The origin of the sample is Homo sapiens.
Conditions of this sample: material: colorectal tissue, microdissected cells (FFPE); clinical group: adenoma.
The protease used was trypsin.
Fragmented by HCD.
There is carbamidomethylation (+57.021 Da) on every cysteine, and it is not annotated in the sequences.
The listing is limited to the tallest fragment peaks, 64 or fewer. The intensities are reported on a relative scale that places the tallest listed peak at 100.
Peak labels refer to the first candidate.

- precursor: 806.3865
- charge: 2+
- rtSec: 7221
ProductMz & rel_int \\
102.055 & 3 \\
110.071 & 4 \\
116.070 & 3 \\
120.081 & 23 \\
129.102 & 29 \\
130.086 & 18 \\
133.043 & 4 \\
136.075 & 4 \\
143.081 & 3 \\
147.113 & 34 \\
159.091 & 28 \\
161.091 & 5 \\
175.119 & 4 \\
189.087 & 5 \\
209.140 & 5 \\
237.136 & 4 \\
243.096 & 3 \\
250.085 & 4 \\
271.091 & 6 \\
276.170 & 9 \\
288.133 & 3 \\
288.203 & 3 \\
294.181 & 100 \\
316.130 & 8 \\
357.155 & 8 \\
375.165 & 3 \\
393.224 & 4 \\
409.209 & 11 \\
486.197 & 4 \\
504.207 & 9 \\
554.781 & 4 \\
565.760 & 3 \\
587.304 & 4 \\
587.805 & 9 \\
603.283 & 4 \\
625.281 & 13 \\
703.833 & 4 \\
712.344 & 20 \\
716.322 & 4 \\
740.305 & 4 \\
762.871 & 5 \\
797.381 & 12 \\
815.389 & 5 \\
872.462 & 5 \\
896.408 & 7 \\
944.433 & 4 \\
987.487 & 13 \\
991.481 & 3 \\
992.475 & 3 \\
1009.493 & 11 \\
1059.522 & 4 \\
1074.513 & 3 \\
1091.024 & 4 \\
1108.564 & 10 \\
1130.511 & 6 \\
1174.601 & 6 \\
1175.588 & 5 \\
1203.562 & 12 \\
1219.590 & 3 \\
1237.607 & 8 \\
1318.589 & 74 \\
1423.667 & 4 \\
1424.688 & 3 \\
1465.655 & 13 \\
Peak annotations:
mz,ion
147.113,y1 +K
294.181,y2 +F
409.209,y3 +D
625.281,y5 +SE
740.305,y6 +D
896.408,y7 +R
1009.493,y8 +I
1108.564,y9 +V
554.781,y9^2
1237.607,y10 +E
712.344,y11^2 +W
762.871,y12^2 +T
189.087,b2 +ST
375.165,b3 +W
504.207,b4 +E
872.462,b7 +VIR
987.487,b8 +D
1074.513,b9 +S
1203.562,b10 +E
1318.589,b11 +D
1465.655,b12 +F
129.102,y1-H2O
130.086,y1-NH3
276.170,y2-H2O
991.481,y8-H2O
992.475,y8-NH3
1219.590,y10-H2O
703.833,y11-NH3^2
357.155,b3-H2O
486.197,b4-H2O
161.091,a2
797.381,prec-H2O^2
288.133,int. TW
316.130,int. WE
102.055,imm E
120.081,imm F
159.091,imm W
Peptide: STWEVIRDSEDFK (99%)
Modified residues: none; Elemental formula: C71H106N18O25; Calculated mass: 1610.7577 Da; Mass error: +0.5 ppm; Explained intensity: 82%; Bonds covered: 12 of 12; Precursor neutral mass: 1610.758 Da; Stretches of unproven order: none